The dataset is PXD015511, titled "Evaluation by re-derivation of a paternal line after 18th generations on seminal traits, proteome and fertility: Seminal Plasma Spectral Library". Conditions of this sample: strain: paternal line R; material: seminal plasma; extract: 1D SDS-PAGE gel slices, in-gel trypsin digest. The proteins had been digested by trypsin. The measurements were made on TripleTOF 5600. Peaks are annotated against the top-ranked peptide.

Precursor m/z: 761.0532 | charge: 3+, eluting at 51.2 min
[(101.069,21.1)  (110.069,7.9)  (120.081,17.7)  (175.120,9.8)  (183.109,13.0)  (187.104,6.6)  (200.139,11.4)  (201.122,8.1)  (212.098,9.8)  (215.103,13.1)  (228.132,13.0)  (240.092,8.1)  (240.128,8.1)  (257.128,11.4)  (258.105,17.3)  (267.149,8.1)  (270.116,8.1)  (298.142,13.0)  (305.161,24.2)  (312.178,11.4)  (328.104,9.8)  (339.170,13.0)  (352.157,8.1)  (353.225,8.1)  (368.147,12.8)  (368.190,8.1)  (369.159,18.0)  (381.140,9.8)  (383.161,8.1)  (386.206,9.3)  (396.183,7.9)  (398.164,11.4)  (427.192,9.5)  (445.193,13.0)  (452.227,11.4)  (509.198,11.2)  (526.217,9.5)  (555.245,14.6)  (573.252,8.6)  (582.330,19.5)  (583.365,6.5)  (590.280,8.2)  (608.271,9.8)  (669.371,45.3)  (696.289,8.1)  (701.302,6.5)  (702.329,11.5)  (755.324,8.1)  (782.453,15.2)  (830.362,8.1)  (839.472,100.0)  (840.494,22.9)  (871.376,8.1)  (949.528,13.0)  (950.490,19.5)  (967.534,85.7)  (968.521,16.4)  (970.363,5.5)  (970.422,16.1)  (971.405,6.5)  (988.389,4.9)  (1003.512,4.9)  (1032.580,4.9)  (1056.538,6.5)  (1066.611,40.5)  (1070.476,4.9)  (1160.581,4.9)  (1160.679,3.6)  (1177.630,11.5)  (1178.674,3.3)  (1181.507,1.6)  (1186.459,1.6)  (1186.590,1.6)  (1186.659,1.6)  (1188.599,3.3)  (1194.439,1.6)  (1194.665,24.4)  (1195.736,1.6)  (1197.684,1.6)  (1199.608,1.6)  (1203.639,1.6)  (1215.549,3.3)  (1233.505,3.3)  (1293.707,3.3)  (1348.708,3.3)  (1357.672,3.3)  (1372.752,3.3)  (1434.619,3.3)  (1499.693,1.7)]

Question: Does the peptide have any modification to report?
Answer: No, none.

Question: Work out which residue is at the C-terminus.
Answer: The residue is arginine (R).

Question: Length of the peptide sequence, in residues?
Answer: A total of 20 residues.

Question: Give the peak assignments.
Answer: 175.120 y1 +R; 582.330 y4 +LFF; 669.371 y5 +S; 782.453 y6 +L; 839.472 y7 +G; 967.534 y8 +Q; 1066.611 y9 +V; 1194.665 y10 +Q; 1293.707 y11 +V; 215.103 b2 +VD; 445.193 b4 +TE; 573.252 b5 +Q; 701.302 b6 +Q; 830.362 b7 +E; 1215.549 b11; 1499.693 b14 +VQG; 305.161 y2-NH3; 452.227 y3-NH3; 949.528 y8-H2O; 1177.630 y10-NH3; 298.142 b3-H2O; 555.245 b5-H2O; 970.422 b9-H2O; 971.405 b9-NH3; 1070.476 b10-NH3; 201.122 int. TV; 386.206 int. GTVQ; 120.081 imm(F)

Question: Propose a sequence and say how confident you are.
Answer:
- VDTEQQEGTVQVQGLSLFFR (0.99)

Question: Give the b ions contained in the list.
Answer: b2, b4, b5, b6, b7, b11 and b14.

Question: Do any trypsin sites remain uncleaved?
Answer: None.